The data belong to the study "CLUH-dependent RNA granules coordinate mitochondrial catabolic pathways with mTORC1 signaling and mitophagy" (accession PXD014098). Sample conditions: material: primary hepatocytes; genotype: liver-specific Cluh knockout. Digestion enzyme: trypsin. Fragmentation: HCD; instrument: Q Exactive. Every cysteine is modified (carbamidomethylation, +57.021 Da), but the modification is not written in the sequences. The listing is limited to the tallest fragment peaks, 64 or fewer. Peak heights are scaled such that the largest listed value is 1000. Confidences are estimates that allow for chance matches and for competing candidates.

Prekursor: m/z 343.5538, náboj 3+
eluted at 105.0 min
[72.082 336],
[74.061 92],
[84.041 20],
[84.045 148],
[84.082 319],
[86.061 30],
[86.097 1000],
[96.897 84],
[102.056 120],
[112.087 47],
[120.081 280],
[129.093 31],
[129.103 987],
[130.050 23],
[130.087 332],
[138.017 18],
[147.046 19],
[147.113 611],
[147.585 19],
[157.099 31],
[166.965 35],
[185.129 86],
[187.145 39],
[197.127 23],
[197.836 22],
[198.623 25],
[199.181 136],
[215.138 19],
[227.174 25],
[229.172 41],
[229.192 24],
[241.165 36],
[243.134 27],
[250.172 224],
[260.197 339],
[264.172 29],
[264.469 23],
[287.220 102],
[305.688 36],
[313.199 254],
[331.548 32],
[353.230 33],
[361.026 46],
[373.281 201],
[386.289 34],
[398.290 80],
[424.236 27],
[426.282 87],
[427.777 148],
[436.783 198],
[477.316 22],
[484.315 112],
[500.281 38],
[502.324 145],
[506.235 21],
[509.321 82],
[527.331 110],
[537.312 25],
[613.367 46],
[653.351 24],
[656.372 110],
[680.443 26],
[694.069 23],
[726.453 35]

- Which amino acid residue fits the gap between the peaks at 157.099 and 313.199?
  It works out to 156.100, which fits arginine (R) (residue mass 156.101).

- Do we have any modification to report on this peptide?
  No modification to report.

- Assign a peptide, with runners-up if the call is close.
  GVRLTELLK
Chance of being right: 99%

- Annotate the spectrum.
  - immonium V, 72.082
- y1++, 74.061
- immonium E-H2O, 84.045
- immonium K-NH3, 84.082
- immonium L/I, 86.097
- immonium E, 102.056
- immonium R-NH3, 112.087
- a2, 129.103
- y1-NH3, 130.087
- y1, 147.113
- b2, 157.099
- y3++, 187.145
- int. LT-H2O, 197.127
- int. LL-CO, 199.181
- int. LT, 215.138
- int. LL, 227.174
- int. EL, 243.134
- y2, 260.197
- b5++, 264.172
- b3, 313.199
- y3, 373.281
- a4, 398.290
- b4, 426.282
- y7-H2O++, 427.777
- y7++, 436.783
- y8-H2O++, 477.316
- y4-H2O, 484.315
- int. RLTE, 500.281
- y4, 502.324
- b5-H2O, 509.321
- b5, 527.331
- b6, 656.372

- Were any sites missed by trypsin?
  1 skipped, after R3.